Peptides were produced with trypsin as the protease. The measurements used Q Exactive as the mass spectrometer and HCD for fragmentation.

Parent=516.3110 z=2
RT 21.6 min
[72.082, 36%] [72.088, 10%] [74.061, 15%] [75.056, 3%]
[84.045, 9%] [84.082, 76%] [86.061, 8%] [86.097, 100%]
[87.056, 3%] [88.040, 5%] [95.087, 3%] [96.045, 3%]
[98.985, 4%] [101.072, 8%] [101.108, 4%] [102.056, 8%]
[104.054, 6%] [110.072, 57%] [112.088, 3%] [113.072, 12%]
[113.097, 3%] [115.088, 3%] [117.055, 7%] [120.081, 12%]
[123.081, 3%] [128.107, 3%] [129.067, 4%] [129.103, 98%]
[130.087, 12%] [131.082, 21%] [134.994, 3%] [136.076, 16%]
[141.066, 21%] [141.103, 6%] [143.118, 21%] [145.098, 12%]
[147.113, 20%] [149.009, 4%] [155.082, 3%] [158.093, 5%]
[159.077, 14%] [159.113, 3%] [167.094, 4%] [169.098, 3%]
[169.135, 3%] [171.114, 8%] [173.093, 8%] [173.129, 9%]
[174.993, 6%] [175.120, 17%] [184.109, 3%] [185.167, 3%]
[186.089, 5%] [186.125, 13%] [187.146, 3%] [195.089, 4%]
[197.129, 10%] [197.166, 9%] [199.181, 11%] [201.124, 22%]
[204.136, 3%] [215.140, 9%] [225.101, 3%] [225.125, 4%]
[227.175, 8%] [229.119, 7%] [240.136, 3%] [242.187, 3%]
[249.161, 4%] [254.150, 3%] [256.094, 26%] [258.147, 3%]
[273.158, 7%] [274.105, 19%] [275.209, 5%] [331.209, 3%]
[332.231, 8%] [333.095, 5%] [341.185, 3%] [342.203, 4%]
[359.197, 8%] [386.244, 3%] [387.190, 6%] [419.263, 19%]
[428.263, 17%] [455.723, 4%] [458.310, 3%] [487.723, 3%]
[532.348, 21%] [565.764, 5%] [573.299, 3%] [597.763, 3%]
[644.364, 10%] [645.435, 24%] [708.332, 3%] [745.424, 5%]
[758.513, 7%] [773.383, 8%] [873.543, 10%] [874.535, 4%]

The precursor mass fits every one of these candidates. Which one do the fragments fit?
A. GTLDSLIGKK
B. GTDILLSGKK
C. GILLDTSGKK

GTDILLSGKK, option B. In terms of matched b and y ions, the counts are 7 for A, 11 for B and 5 for C.

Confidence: almost certain, 99%
Assignments:
| m/z | ion |
|---|---|
| 74.061 | immonium T |
| 84.082 | immonium K-NH3 |
| 86.097 | immonium L/I |
| 88.040 | immonium D |
| 101.108 | immonium K |
| 129.103 | y(1)-H2O+ |
| 130.087 | y(1)-NH3+ |
| 131.082 | a(2)+ |
| 141.066 | b(2)-H2O+ |
| 147.113 | y(1)+ |
| 159.077 | b(2)+ |
| 240.136 | internal-LSG-H2O |
| 256.094 | b(3)-H2O+ |
| 258.147 | internal-LSG |
| 273.158 | internal-SGK |
| 274.105 | b(3)+ |
| 275.209 | y(2)+ |
| 332.231 | y(3)+ |
| 342.203 | internal-DIL |
| 359.197 | a(4)+ |
| 386.244 | internal-LSGK |
| 387.190 | b(4)+ |
| 419.263 | y(4)+ |
| 532.348 | y(5)+ |
| 645.435 | y(6)+ |
| 758.513 | y(7)+ |
| 873.543 | y(8)+ |